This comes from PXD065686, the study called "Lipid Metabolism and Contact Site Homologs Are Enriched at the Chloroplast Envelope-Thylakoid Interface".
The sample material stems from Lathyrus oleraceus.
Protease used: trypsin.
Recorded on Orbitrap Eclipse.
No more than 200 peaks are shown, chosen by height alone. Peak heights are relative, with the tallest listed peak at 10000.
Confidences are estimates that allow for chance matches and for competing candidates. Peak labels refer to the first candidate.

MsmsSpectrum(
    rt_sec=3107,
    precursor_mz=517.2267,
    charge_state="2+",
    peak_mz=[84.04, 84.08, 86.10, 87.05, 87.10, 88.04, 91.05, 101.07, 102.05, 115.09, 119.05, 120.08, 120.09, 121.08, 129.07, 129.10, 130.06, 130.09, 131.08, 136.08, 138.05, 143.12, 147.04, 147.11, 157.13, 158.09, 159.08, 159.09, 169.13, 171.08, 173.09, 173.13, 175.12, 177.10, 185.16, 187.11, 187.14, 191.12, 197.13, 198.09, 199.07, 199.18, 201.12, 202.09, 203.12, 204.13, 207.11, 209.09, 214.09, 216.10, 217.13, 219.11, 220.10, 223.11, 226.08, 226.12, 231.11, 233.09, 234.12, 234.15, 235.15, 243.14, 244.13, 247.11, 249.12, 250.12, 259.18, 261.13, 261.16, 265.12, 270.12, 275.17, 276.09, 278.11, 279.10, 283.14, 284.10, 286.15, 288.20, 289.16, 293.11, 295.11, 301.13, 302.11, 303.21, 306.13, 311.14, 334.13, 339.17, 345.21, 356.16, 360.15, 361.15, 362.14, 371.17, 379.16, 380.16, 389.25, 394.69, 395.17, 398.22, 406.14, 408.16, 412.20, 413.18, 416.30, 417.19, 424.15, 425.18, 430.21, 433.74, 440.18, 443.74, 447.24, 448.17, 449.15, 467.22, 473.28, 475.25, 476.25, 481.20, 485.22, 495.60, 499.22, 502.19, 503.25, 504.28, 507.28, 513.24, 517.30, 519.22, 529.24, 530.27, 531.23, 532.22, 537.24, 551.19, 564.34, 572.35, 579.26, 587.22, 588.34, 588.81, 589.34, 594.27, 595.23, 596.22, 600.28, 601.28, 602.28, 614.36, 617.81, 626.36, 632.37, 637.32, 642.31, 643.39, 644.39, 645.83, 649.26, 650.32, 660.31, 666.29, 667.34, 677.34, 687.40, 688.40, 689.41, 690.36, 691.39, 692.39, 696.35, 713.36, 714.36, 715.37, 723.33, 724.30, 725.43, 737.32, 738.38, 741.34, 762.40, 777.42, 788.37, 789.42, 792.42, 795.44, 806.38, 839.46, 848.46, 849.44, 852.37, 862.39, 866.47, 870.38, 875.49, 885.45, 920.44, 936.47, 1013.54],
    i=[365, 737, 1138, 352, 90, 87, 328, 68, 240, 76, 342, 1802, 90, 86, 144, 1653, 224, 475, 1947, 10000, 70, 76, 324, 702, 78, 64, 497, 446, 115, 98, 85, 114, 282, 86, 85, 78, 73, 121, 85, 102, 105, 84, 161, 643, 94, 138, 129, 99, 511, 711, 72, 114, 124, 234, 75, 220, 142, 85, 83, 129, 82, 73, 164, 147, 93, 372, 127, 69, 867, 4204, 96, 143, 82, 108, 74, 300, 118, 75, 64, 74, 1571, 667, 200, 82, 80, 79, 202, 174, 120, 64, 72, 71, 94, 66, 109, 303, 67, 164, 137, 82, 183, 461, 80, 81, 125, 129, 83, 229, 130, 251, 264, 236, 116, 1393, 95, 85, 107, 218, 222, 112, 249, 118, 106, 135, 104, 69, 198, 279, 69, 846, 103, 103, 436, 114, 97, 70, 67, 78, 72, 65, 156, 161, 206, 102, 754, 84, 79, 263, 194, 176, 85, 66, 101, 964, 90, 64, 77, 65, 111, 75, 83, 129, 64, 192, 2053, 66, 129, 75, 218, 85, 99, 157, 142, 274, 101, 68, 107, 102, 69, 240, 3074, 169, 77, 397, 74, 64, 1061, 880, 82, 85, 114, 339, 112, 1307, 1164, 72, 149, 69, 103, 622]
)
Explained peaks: imm E-H2O at 84.04; imm K-NH3 at 84.08; imm N at 87.05; imm E at 102.05; imm F at 120.08; imm F M+1 at 121.08; y1-H2O+ at 129.10; y1-NH3+ at 130.09; imm Y at 136.08; y1+ at 147.11; imm W at 159.09; y2-H2O+ at 243.14; y2-NH3+ at 244.13; y2+ at 261.16; a2+ at 265.12; b2+ at 293.11; int. FM[+15.9949] at 295.11; int. WN at 301.13; y5-CH4SO++ at 339.17; y5++ at 371.17; int. EFM[+15.9949]-H2O at 406.14; int. EFM[+15.9949] at 424.15; y3-NH3+ at 430.21; b3+ at 440.18; y3+ at 447.24; int. M[+15.9949]WN at 448.17; y4-CH4SO+ at 530.27; b4+ at 587.22; y4+ at 594.27; y5-CH4SO+ at 677.34; y5+ at 741.34; y6-CH4SO+ at 806.38; y6-H2O+ at 852.37; y6+ at 870.38
Proposed sequence: YEFM[+15.9949]WNK
Posterior probability: 0.99
Calculated mass: 1032.4375 Da; Error: +1.3 ppm; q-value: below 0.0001; Order not shown by the fragments: none